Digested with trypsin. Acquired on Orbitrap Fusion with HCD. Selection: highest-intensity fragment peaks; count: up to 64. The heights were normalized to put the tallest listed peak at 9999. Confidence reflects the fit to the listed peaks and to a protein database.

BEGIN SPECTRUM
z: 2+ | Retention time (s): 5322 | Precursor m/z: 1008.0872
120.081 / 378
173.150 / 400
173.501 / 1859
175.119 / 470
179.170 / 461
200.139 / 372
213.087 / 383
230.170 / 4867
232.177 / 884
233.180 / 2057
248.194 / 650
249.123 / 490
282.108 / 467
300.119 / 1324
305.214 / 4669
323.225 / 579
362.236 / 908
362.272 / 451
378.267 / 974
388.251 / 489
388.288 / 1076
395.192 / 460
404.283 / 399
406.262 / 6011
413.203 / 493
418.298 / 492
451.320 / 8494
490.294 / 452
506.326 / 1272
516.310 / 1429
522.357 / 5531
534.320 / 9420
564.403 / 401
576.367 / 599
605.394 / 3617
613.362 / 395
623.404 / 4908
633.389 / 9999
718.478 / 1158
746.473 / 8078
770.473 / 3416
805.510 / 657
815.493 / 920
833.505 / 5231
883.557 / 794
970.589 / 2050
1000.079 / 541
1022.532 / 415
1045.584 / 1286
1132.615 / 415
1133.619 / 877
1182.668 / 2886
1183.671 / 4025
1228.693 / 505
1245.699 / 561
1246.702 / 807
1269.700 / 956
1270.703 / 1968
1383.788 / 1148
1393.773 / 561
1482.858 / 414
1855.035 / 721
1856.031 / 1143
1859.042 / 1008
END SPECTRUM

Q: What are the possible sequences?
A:
1. [+304.2071]-TQVLSPDSLFTAK[+304.2071] 0.99

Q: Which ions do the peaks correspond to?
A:
633.389,b3+
534.320,b2+
451.320,y1+
746.473,b4+
406.262,b1+
522.357,y2+
833.505,b5+
623.404,y3+
305.214,tag ion
1183.671,y8+ 13C
605.394,a3+
770.473,y4+
1182.668,y8+
970.589,y6+
516.310,b2-H2O+
300.119,SPD internal
1045.584,b7+
506.326,a2+
718.478,a4+
378.267,a1+
1269.700,y9+
815.493,b5-H2O+
1246.702,b9+ 13C
883.557,y5+
805.510,a5+
1245.699,b9+
413.203,LSPD internal
249.123,FT internal
282.108,SPD-H2O internal
1132.615,b8+
213.087,PD internal
120.081,imm F